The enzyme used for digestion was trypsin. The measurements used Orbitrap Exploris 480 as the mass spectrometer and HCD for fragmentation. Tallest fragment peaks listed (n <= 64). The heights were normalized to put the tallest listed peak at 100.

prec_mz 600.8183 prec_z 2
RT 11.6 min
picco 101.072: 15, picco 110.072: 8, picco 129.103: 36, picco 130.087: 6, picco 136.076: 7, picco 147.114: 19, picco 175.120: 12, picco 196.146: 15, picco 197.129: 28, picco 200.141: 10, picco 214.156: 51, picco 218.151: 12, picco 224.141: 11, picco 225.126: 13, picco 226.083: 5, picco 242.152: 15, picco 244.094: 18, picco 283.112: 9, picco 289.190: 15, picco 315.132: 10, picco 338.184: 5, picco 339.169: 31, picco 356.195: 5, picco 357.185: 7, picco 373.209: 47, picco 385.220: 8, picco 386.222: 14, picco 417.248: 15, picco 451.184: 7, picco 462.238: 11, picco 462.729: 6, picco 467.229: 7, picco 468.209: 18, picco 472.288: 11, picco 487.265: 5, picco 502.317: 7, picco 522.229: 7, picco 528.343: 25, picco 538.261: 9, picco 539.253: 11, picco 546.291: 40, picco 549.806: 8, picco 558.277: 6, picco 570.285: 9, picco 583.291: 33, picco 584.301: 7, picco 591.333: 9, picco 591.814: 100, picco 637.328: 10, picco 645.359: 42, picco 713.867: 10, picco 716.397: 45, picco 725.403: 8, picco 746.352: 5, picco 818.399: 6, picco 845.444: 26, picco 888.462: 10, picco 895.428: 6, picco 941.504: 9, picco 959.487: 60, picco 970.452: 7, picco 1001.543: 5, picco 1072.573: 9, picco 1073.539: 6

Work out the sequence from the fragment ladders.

The precursor at m/z 600.8183 with charge 2+ has a neutral mass of 1199.622 Da.

y ladder, starting at 19.018 for water plus a proton, read from the C-terminus:
y1 147.114: +128.096 = K
y2 218.151: +71.037 = A
y3 289.190: +71.039 = A
y4 417.248: +128.058 = Q
y5 546.291: +129.043 = E
y6 645.359: +99.068 = V
y7 716.397: +71.038 = A
y8 845.444: +129.047 = E
y9 959.487: +114.043 = N
y10 1072.573: +113.086 = L/I
Going from the last y ion to the whole peptide (MH+): 128.06 = Q

b ladder from the N-terminus, baseline proton = 1.007:
b2 242.152: +241.145 = perhaps L/I + Q (order unknown)
b3 356.195: +114.043 = N

For the matched peptide, QLNEAVEQAAK, the calculated mass is 1199.615 Da. The mass differences alone cannot distinguish L from I.

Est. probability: 99%
Assignments: 591.814 -> p-18^2, 959.487 -> y9, 214.156 -> a2, 716.397 -> y7, 645.359 -> y6, 546.291 -> y5, 129.103 -> y1-18, 339.169 -> b3-17, 845.444 -> y8, 147.114 -> y1, 244.094 -> internal NE, 468.209 -> b4-17, 289.190 -> y3, 242.152 -> b2, 101.072 -> a1, 417.248 -> y4, 225.126 -> b2-17, 218.151 -> y2, 224.141 -> b2-18, 539.253 -> b5-17, 315.132 -> internal NEA, 200.141 -> y2-18, 1072.573 -> y10, 538.261 -> b5-18, 467.229 -> b4-18, 130.087 -> y1-17, 895.428 -> b8-17, 356.195 -> b3, 338.184 -> b3-18, 226.083 -> internal NE-18